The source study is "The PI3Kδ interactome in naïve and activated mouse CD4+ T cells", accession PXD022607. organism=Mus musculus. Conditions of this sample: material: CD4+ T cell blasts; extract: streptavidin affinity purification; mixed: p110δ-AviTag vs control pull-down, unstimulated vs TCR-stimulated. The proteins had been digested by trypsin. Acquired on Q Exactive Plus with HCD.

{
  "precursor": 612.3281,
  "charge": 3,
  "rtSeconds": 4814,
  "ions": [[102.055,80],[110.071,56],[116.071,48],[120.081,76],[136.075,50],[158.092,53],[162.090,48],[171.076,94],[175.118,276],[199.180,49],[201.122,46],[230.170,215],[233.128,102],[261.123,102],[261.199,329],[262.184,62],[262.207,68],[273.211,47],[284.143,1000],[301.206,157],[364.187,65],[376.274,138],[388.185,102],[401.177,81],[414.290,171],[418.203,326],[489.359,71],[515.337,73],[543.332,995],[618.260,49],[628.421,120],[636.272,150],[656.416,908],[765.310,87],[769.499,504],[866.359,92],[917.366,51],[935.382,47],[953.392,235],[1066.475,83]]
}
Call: [+229.1629]-AIEILISTEW[+31.9898]NER (confidence 0.90)
Molecular formula: C78[13C]4H132N19[15N]O27
Calculated mass: 1833.9675 Da
Precursor error: -2.8 ppm
Matched intensity: 66%
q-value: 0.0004
Species: Mus musculus
Residues whose order the peaks leave open: N11-E12
Ions assigned: y1 at 175.12, y3 at 418.20, y4 at 636.27, y5 at 765.31, y6 at 866.36, y7 at 953.39, y8 at 1066.48, b1 at 301.21, b2 at 414.29, b3 at 543.33, b4 at 656.42, b5 at 769.50, y1-NH3 at 158.09, y3-NH3 at 401.18, y4-H2O at 618.26, y7-H2O at 935.38, a1 at 273.21, a3 at 515.34, a4 at 628.42, internal-IS at 201.12, immonium E at 102.06, intact tag at 230.17